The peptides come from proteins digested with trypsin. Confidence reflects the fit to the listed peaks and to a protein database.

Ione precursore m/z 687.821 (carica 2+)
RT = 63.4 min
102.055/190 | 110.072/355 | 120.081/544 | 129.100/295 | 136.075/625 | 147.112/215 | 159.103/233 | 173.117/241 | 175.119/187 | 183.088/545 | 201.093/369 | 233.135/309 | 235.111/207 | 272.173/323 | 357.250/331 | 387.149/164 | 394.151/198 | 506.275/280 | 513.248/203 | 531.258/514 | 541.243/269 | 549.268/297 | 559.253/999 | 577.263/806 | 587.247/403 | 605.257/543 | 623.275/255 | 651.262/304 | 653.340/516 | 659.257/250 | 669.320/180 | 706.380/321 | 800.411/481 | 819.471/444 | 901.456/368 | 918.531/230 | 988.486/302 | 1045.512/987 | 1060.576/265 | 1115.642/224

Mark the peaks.
m/z 175.12: y1+
m/z 272.17: y2+
m/z 506.28: y4+
m/z 653.34: y5+
m/z 800.41: y6+
m/z 901.46: y7+
m/z 988.49: y8+
m/z 1045.51: y9+
m/z 387.15: b4+
m/z 102.06: a1+
m/z 120.08: imm F

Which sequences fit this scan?
1. (ac)-SAEGSTFFSFPR - almost certain, 99%

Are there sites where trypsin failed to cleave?
None present.